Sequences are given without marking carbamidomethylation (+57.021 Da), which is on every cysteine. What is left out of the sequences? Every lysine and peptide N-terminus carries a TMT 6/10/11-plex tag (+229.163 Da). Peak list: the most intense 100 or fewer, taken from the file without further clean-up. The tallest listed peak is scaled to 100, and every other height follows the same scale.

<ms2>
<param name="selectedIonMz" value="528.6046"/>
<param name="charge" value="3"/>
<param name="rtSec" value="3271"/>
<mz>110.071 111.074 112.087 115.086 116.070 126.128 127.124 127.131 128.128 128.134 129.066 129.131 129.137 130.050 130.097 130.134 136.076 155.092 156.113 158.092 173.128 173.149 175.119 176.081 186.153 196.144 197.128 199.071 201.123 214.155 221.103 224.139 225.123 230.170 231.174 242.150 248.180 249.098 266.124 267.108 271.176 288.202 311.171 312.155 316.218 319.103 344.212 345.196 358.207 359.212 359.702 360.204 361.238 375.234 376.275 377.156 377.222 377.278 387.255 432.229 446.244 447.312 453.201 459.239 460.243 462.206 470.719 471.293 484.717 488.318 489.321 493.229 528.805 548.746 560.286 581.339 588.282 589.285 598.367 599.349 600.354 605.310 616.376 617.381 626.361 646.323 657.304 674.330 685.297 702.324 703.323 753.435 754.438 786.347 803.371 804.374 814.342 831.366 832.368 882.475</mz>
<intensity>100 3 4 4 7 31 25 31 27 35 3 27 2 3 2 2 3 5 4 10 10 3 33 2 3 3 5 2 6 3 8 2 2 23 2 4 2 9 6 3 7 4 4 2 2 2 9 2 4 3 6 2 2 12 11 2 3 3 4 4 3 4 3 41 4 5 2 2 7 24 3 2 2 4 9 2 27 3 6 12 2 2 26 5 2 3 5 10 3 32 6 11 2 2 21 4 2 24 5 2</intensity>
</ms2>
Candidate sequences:
1. NDENEHQLSLR, 0.99
Elemental formula: C62[13C]4H107N20[15N]O24; Calculated mass: 1582.7902 Da; Precursor error: +1.1 ppm; Share of listed intensity explained: 83%; Source protein: Nucleophosmin (NPM1, P06748); Location: 35-45; Termini: one end was not made by the enzyme
Marked peaks: 110.071 [imm. H], 111.074 [imm. H iso1], 112.087 [imm. R-NH3], 126.128 [reporter], 127.124 [reporter], 127.131 [reporter], 128.128 [reporter], 128.134 [reporter], 129.131 [reporter], 129.137 [reporter], 130.134 [reporter], 158.092 [y1-NH3], 173.128 [internal LS-CO], 175.119 [y1], 201.123 [internal LS], 214.155 [internal QL-CO], 230.170 [whole tag], 231.174 [whole tag iso1], 242.150 [internal QL], 249.098 [internal EH-H2O], 266.124 [internal HQ], 267.108 [internal EH], 271.176 [y2-NH3], 288.202 [y2], 316.218 [a1], 344.212 [b1], 358.207 [y3-NH3], 375.234 [y3], 377.222 [y6^2+], 459.239 [b2], 460.243 [b2 iso1], 471.293 [y4-NH3], 484.717 [b6^2+], 488.318 [y4], 489.321 [y4 iso1], 548.746 [b7^2+], 560.286 [a3], 588.282 [b3], 589.285 [b3 iso1], 598.367 [y5-H2O], 599.349 [y5-NH3], 600.354 [y5-NH3 iso1], 616.376 [y5], 617.381 [y5 iso1], 674.330 [a4], 685.297 [b4-NH3], 702.324 [b4], 703.323 [b4 iso1], 753.435 [y6], 754.438 [y6 iso1], 803.371 [a5], 804.374 [a5 iso1], 814.342 [b5-NH3], 831.366 [b5], 832.368 [b5 iso1], 882.475 [y7]

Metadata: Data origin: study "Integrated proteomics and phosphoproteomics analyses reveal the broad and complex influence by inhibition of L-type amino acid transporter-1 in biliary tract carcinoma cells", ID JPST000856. Material from Homo sapiens was analysed. Experimental condition: strain: HuCCT1; material: biliary tract cancer cells; extract: whole proteome. Cleavage enzyme: trypsin. MS/MS acquired on Q Exactive.